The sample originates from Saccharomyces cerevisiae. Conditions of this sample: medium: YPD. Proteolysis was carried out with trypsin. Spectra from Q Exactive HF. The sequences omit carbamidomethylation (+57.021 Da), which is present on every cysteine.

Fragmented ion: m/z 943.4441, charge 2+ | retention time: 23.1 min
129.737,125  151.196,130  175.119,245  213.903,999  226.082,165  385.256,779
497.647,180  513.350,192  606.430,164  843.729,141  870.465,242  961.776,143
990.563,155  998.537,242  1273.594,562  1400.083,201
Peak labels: y_1 at 175.119, y_3 at 385.256, y_4 at 513.350, y_8 at 998.537, y_10 at 1273.594
Assignment: IENQQCDQENNKPLR 90%
Mods: only the fixed ones | Precursor mass error: -0.6 ppm | Explained intensity: 43% | Bonds covered: 5 of 14 | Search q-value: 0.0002 | From protein: Peptidyl-prolyl cis-trans isomerase CPR6 (CPR6, P53691) | Protein positions: 151-165 | Organism: Saccharomyces cerevisiae | Neutral mass: 1884.874 Da | Termini: one end was not made by the enzyme | Stretches of unproven order: I1-Q5, C6-D7, Q8-N11, P13-L14